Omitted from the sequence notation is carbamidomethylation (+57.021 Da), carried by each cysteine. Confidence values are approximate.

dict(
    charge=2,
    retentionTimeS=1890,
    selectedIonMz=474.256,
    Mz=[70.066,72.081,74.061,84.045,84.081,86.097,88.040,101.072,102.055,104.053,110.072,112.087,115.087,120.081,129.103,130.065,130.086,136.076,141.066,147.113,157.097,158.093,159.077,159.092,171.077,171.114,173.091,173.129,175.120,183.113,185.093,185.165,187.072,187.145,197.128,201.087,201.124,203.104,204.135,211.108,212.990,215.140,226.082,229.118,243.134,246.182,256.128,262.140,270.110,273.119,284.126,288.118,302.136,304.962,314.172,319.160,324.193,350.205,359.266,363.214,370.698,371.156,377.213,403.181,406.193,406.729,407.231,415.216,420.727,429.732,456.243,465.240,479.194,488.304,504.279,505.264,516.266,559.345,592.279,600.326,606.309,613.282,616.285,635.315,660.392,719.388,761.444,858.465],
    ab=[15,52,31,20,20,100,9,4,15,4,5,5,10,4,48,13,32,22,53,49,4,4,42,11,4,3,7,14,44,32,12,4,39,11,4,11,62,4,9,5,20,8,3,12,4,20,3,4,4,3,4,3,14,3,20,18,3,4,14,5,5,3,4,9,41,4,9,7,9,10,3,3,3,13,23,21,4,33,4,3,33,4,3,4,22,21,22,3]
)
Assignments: 147.11 y1 +K, 262.14 y2 +D, 319.16 y3 +G, 406.19 y4 +S, 505.26 y5 +V, 606.31 y6 +T, 719.39 y7 +L, 229.12 b2 +EV, 129.10 y1-H2O, 130.09 y1-NH3, 302.14 y3-NH3, 211.11 b2-H2O, 324.19 b3-H2O, 102.06 a1, 201.12 a2, 72.08 immonium V, 74.06 immonium T, 84.05 immonium E-H2O, 84.08 immonium K-NH3, 86.10 immonium L/I, 88.04 immonium D
Putative IDs: {"EVLTVSGDK": "high, 99%"}
Mods: none; Theoretical neutral mass: 946.4971 Da; Bond coverage: 7 of 8; Protein's organism: Dreissena polymorpha

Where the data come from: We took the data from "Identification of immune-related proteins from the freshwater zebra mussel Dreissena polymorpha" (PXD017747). Species: Dreissena polymorpha. Digestion enzyme: trypsin. Recorded on Q Exactive HF.